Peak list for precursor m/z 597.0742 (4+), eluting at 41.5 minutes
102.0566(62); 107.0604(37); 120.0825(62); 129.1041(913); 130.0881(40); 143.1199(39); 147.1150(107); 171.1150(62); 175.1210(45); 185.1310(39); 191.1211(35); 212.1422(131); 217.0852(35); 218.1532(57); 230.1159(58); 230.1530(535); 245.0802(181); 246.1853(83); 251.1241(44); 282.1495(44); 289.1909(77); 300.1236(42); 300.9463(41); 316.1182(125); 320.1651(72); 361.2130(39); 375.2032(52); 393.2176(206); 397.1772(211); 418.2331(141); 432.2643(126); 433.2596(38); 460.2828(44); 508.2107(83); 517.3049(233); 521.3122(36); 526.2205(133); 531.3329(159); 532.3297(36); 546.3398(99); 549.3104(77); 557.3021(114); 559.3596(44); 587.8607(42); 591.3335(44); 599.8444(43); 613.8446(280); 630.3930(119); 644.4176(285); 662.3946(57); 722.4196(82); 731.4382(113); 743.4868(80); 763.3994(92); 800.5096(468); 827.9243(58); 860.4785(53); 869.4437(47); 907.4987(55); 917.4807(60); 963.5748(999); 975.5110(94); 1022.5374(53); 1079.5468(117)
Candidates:
  IPGSHVIIHSANPSDETLVEAAK	firm, 99%
PTMs: none | Elemental formula: C104H169N29O35 | Calculated mass: 2384.2336 Da | Intensity explained: 33% | Bond coverage: 11 of 22 | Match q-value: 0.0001
Assigned peaks: 102.0566 (immonium E); 129.1041 (y1-H2O); 130.0881 (y1-NH3); 147.1150 (y1); 218.1532 (y2); 289.1909 (y3); 300.1236 (int. PSD); 418.2331 (y4); 517.3049 (y5); 591.3335 (b6); 613.8446 (b12++); 630.3930 (y6); 731.4382 (y7); 763.3994 (b15++); 827.9243 (b16++); 860.4785 (y8); 869.4437 (b17-H2O++); 975.5110 (y9); 1079.5468 (y21-NH3++)
Likely interfering peptide: TKYGVLVGSIR, 2+, precursor 596.86. Ions: 175.1210 (y1); 230.1530 (b2); 393.2176 (b3); 432.2643 (y4); 531.3329 (y5); 549.3104 (b5); 644.4176 (y6); 662.3946 (b6); 743.4868 (y7); 800.5096 (y8); 963.5748 (y9)

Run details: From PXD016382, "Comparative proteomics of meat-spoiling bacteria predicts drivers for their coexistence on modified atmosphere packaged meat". Experimental condition: material: bacterial cells; medium: meat simulation medium; time: exponential growth phase. The proteins had been digested by trypsin. MS instrument: Q Exactive HF-X | fragmentation: HCD.